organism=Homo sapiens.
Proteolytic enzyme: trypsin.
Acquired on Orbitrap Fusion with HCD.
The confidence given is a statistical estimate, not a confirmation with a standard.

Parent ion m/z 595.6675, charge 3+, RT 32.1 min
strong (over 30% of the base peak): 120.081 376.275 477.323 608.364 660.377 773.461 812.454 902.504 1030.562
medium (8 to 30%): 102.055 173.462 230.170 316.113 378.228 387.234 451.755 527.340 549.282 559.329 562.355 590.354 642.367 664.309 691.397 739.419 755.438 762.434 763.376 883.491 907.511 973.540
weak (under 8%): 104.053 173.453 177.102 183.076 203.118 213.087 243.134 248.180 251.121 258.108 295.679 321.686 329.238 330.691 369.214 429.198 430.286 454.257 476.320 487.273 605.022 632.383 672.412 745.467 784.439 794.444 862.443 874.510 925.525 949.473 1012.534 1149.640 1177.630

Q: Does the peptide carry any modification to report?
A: Yes, record a TMT 6/10/11-plex tag on the N-terminus and a TMT 6/10/11-plex tag on K12.

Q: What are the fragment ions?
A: 376.28 y1 | 477.32 y2 | 608.36 y3 | 755.44 y4 | 812.45 y5 | 883.49 y6 | 1012.53 y7 | 430.29 b2 | 559.33 b3 | 660.38 b4 | 773.46 b5 | 902.50 b6 | 973.54 b7 | 1030.56 b8 | 1177.63 b9 | 590.35 y3-H2O | 295.68 y3-H2O++ | 369.21 y4-H2O++ | 794.44 y5-H2O | 642.37 b4-H2O | 632.38 a4 | 745.47 a5 | 874.51 a6 | 1149.64 a9 | 243.13 IE internal | 258.11 EAG internal | 102.06 immonium E | 104.05 immonium M | 120.08 immonium F | 230.17 cleaved tag

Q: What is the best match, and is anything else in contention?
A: [TMT6plex]-SIETIEAGFMTK[TMT6plex]
Match confidence: 0.99

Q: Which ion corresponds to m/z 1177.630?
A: m/z 1177.630: b9, the first 9 residues (SIETIEAGF), charge 1+.